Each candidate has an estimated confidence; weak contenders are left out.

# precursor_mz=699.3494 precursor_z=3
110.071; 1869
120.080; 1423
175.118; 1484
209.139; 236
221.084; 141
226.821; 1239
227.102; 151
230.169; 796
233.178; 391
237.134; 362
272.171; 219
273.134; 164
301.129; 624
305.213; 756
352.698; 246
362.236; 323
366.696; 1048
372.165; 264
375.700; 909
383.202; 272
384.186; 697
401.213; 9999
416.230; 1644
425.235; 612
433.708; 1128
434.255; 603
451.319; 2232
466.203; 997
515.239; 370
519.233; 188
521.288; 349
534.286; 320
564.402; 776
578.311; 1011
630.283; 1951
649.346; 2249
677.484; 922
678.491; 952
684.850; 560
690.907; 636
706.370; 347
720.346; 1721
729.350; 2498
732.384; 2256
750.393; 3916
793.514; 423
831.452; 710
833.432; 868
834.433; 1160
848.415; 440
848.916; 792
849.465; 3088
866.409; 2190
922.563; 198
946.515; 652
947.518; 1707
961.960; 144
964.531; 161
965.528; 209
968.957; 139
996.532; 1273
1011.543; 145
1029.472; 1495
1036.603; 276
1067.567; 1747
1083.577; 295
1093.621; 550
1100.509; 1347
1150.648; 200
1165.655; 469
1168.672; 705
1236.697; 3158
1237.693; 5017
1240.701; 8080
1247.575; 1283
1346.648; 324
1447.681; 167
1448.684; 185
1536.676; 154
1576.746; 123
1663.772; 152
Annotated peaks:
ion	m/z
immonium H	110.07
immonium F	120.08
y(1)	175.12
HV-CO internal	209.14
PE internal	227.10
HV internal	237.13
YH-CO internal	273.13
YH internal	301.13
whole tag	305.21
AYH internal	372.17
y(3)-H2O	383.20
y(3)-NH3	384.19
y(3)	401.21
y(7)^2	433.71
b(1)	434.26
HVND internal	466.20
y(8)^2	515.24
FAYH internal	519.23
b(2)	521.29
b(3)	578.31
y(5)	630.28
b(4)	649.35
y(6)	729.35
b(5)-H2O	732.38
b(5)	750.39
b(6)-H2O	831.45
b(13)^2	848.42
b(13)^2+i	848.92
b(6)	849.47
y(7)	866.41
b(7)	996.53
y(8)	1029.47
b(8)	1067.57
y(9)	1100.51
y(10)	1247.58
y(11)	1346.65
y(12)	1447.68
y(12)+i	1448.68
First choice: (tmtpro)-ESGATVFAYHVNDPER (confidence 0.99)
PTMs: a TMTpro tag on the N-terminus; Calculated mass: 2095.0295 Da; Precursor error: -1.5 ppm; Matched intensity: 55%; Observed mass: 2095.026 Da

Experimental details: Protease: trypsin. Spectra were acquired on Orbitrap Fusion Lumos.